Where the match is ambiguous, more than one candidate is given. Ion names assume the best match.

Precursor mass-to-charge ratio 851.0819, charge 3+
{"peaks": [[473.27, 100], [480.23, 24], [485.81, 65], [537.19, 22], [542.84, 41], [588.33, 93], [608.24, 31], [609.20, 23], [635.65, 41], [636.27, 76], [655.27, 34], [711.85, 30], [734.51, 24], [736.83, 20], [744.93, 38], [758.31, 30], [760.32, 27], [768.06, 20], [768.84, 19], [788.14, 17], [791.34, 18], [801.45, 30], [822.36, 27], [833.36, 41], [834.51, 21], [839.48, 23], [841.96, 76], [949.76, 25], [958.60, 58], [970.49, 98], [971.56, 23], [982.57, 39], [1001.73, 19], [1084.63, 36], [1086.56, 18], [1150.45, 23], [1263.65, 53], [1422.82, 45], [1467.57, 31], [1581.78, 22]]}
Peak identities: y2+ (473.27), y3+ (588.33), y5+ (758.31), y7+ (970.49), y7++ (485.81), y8+ (1084.63), y8++ (542.84), y16++ (958.60), b2+ (480.23), b3+ (537.19), b4+ (636.27), b6+ (822.36), b12+ (1467.57), b12++ (734.51), b13+ (1581.78), b13++ (791.34), b17++ (982.57), b10-H2O+ (1150.45), a4+ (608.24), y7+ 13C (971.56)
Likeliest peptide: [TMT6plex]-C[Trioxidation]VGVGESDGSIWNPDGIDPK[TMT6plex], probability 85%
Molecular formula: C103[13C]8H173N25[15N]2O39S | Protein: Glutamate dehydrogenase 1, mitochondrial (Glud1, P10860) | Species: Rattus norvegicus | Observed mass: 2550.224 Da | Stretches of unproven order: C1-V2, G5-E6, S7-W12, P14-D15, G16-I17, P19-K20

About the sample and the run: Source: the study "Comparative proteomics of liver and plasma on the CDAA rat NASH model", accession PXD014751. The analysed material came from Rattus norvegicus. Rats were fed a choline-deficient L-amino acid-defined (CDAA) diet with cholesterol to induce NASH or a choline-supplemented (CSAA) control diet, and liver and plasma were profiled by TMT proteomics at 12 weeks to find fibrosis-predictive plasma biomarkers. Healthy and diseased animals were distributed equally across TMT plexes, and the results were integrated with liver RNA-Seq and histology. Liver homogenised, or plasma depleted of six abundant proteins; SDS denaturation, TCEP/iodoacetamide, acetone precipitation, trypsin/LysC digest, TMT labelling, high-pH reversed-phase fractionation into 8 fractions; nanoLC C18 75 cm, Orbitrap Fusion Lumos SPS-MS3. The proteins underwent trypsin digestion. How were the spectra acquired? On Orbitrap Fusion Lumos, using CID. Low-resolution MS/MS; allow 0.5 m/z on fragment masses.